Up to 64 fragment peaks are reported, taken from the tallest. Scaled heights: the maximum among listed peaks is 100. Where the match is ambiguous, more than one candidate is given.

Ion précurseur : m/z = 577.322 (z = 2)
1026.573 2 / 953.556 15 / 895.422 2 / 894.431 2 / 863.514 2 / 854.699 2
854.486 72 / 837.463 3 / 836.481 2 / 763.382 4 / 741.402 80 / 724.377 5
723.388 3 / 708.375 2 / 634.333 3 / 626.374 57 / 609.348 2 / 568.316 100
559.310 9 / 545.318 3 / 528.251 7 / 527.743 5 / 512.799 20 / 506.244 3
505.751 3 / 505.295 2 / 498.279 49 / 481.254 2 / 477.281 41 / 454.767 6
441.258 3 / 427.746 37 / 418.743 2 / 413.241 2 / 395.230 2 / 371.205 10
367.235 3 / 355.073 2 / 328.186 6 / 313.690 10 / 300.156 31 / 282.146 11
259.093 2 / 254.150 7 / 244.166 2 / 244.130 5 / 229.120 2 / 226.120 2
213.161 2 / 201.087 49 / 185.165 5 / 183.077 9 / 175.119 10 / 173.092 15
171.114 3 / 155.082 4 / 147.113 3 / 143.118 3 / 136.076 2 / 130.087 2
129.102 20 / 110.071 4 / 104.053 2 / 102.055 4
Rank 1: EAVLDKGLH[+15.9949]R
Confidence: more likely than not, 75%
Close rivals: n/a
Fragment matches:
  568.316 parent-H2O++
  741.402 y6
  854.486 y7
  626.374 y5
  201.087 b2
  498.279 y4
  477.281 y8++
  427.746 y7++
  300.156 b3
  512.799 y9++
  953.556 y8
  173.092 a2
  282.146 b3-H2O
  371.205 y6++
  175.119 y1
  313.690 y5++
  183.077 b2-H2O
  328.186 int. VLD
  185.165 int. VL-CO
  724.377 y6-NH3
  244.130 int. DK
  102.055 a1
  110.071 immonium H
  171.114 int. AV
  837.463 y7-NH3
  441.258 y3
  143.118 int. AV-CO
  723.388 y6-H2O
  418.743 y7-H2O++
  836.481 y7-H2O
  609.348 y5-NH3
  213.161 int. VL
  395.230 b4-H2O
  413.241 b4
  481.254 y4-NH3
  229.120 int. LD

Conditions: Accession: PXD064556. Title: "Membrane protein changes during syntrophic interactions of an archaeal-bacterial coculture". Organisms in this study: Nitratidesulfovibrio vulgaris str. Hildenborough and Methanococcus maripaludis S2. Recorded for this sample: treatment: monoculture; material: whole cells; medium: CCMA medium, anaerobic, 37 °C; time: stationary phase. The digestion used trypsin. Fragmentation by HCD; spectra measured on Orbitrap Exploris 480.